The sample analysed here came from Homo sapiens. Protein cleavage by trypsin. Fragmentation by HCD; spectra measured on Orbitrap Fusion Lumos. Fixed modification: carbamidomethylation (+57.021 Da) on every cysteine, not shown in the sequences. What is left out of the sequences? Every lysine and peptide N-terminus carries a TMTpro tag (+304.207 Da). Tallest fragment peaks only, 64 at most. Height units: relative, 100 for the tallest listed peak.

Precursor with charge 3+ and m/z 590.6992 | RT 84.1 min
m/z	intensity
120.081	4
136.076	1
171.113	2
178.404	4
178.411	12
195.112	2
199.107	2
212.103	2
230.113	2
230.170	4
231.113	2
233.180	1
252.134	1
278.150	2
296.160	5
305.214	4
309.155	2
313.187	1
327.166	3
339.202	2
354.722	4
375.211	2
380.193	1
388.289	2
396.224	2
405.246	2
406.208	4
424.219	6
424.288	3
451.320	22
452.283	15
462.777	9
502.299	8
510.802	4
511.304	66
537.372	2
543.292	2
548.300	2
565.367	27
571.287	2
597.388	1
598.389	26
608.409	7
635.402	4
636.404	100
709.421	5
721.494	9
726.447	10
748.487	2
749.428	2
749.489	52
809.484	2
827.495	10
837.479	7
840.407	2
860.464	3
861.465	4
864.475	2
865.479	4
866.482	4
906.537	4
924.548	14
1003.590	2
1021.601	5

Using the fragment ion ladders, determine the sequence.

Precursor at m/z 590.6992 and 3+, hence neutral mass 1769.076 Da.

Stepping through the y ions from the C-terminus, beginning from water plus a proton (19.018):
y1 451.320: +432.302 = K(+304.21)
y2 598.389: +147.069 = F
y3 726.447: +128.058 = Q
y4 827.495: +101.048 = T
y5 924.548: +97.053 = P
y6 1021.601: +97.053 = P
What is left from the last y ion to MH+: 748.48 = residues left unassigned

From the N-terminus, the b series, with one proton (1.007) as its origin:
b1 452.283: +451.276 = F with the terminal +304.21
b2 565.367: +113.084 = L/I
b3 636.404: +71.037 = A
b4 749.489: +113.085 = L/I

The peptide assignment is FLAIPPTQFK, for which the calculated mass is 1769.074 Da. These steps cannot tell L from I.

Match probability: 0.99
Peaks accounted for: 451.320 y1+, 598.389 y2+, 726.447 y3+, 827.495 y4+, 924.548 y5+, 462.777 y5++, 1021.601 y6+, 511.304 y6++, 452.283 b1+, 565.367 b2+, 636.404 b3+, 749.489 b4+, 709.421 y3-NH3+, 809.484 y4-H2O+, 405.246 y4-H2O++, 906.537 y5-H2O+, 1003.590 y6-H2O+, 502.299 y6-H2O++, 424.288 a1+, 537.372 a2+, 608.409 a3+, 721.494 a4+, 171.113 PT-CO internal, 195.112 PP internal, 199.107 PT internal, 212.103 TQ-H2O internal, 230.113 TQ internal, 278.150 PPT-H2O internal, 296.160 PPT internal, 309.155 PTQ-H2O internal, 327.166 PTQ internal, 424.219 PPTQ internal, 571.287 PPTQF internal, 120.081 Imm-F, 305.214 whole tag